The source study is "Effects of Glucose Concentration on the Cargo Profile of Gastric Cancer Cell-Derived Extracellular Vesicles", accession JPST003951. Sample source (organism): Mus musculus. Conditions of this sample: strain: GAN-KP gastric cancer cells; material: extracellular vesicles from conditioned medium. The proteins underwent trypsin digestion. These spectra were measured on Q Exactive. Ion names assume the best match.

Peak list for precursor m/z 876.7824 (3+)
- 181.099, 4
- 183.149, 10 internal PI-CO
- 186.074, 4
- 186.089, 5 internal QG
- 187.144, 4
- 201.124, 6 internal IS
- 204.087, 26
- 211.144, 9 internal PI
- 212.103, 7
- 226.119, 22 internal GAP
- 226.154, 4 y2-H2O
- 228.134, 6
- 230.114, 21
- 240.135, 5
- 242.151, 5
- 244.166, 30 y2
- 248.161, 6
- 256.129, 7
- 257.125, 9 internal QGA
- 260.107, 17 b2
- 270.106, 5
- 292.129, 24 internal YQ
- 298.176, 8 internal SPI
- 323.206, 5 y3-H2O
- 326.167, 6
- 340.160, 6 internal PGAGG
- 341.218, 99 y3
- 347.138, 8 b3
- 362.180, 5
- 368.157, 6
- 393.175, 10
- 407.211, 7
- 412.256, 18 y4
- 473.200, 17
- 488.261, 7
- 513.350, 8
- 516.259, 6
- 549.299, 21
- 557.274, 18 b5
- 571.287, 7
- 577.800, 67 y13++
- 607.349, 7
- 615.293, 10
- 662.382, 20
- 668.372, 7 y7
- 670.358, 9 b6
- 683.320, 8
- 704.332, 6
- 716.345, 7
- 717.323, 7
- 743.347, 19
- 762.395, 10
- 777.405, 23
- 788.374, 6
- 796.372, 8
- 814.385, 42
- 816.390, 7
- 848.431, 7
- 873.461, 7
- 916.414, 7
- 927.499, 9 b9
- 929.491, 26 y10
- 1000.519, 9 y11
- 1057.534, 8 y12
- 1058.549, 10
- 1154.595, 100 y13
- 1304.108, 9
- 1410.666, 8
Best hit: VC[+57.0215]SPIISGLYQGAGAPGAGGFGAQAPPK - highly likely
Mods: carbamidomethylation on C2
Elemental formula: C117H182N32O35S
Calculated mass: 2627.3166 Da
Precursor mass error: +3.3 ppm
Bond coverage: 13 of 27